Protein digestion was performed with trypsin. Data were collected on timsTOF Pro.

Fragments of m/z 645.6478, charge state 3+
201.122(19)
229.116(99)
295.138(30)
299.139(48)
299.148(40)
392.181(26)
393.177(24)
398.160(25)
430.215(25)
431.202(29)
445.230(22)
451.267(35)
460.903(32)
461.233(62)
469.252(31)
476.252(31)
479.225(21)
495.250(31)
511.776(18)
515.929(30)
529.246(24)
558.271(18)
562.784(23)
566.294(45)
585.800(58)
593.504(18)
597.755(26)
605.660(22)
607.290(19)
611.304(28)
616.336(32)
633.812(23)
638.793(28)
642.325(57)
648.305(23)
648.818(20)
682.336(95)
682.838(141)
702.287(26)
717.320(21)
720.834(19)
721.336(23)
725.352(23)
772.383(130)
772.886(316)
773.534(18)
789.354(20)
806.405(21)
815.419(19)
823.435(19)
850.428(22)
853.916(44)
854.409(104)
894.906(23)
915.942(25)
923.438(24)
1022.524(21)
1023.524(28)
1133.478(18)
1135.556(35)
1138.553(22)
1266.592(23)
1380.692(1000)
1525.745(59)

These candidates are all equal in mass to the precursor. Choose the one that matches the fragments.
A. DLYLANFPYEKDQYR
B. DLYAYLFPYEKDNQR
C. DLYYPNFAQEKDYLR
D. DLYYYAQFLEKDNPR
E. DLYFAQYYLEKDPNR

C = DLYYPNFAQEKDYLR.

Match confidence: firm
Fragment matches:
a2	201.122
b2	229.116
b3	392.181
y3	451.267
y7 2+	476.252
y8 2+	511.776
internal PNFAQ	558.271
y4	566.294
y10-NH3 2+	633.812
y10 2+	642.325
y11-NH3 2+	682.336
y11-NH3 2+ 13C	682.838
y12 2+	772.383
y6-NH3	806.405
y6	823.435
y13 2+	853.916
y8	1022.524
y10-NH3	1266.592
y11	1380.692
y12-H2O	1525.745